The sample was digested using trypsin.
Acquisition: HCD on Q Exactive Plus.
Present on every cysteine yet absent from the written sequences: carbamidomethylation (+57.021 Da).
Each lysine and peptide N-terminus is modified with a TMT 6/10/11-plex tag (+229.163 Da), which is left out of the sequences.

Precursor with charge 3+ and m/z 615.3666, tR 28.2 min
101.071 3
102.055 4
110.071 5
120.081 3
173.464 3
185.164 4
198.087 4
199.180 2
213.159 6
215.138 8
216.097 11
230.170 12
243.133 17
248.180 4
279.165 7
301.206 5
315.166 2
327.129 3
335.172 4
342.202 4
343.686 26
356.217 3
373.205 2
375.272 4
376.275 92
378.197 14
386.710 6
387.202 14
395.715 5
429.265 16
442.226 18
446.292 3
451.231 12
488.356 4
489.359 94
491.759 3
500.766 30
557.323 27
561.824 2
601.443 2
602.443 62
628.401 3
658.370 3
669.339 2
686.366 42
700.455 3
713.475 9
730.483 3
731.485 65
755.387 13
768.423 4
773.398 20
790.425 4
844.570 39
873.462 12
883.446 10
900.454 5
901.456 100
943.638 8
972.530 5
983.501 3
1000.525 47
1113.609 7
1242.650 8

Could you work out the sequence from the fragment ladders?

Precursor neutral mass is 1843.078 Da (m/z 615.3666, charge state 3+).

y ions in order from the C-terminus, measured from water plus a proton (19.018):
y1 376.275: +357.257 = K(+229.16)
y2 489.359: +113.084 = L/I
y3 602.443: +113.084 = L/I
y4 731.485: +129.042 = E
y5 844.570: +113.085 = L/I
y6 943.638: +99.068 = V
Whole peptide (MH+) minus the last y ion: 900.45 = an unread stretch

The b-ion series, read from the N-terminus, with a start of 1.007 (one proton):
b1 301.206: +300.199 = A with the terminal +229.16
b2 429.265: +128.059 = Q
b3 557.323: +128.058 = Q
b4 686.366: +129.043 = E
b5 773.398: +87.032 = S
b6 901.456: +128.058 = Q
b7 1000.525: +99.069 = V
b8 1113.609: +113.084 = L/I
b9 1242.650: +129.041 = E
From the final b ion to the whole peptide (MH+ minus water): 583.42 = an unread stretch

Peptide: AQQESQVLELIK | calculated mass: 1843.082 Da. Note that the steps do not separate L from I.

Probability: 0.99
Marked peaks: 101.071 is immonium Q; 102.055 is immonium E; 185.164 is internal VL-28; 198.087 is internal SQ-18; 213.159 is internal VL; 215.138 is internal LE-28; 216.097 is internal SQ; 230.170 is cleaved tag; 243.133 is internal LE; 301.206 is b1; 315.166 is internal SQV; 342.202 is internal VLE; 356.217 is internal LEL; 376.275 is y1; 429.265 is b2; 489.359 is y2; 557.323 is b3; 602.443 is y3; 658.370 is a4; 669.339 is b4-17; 686.366 is b4; 713.475 is y4-18; 731.485 is y4; 755.387 is b5-18; 773.398 is b5; 844.570 is y5; 873.462 is a6; 883.446 is b6-18; 901.456 is b6; 943.638 is y6; 972.530 is a7; 983.501 is b7-17; 1000.525 is b7; 1113.609 is b8; 1242.650 is b9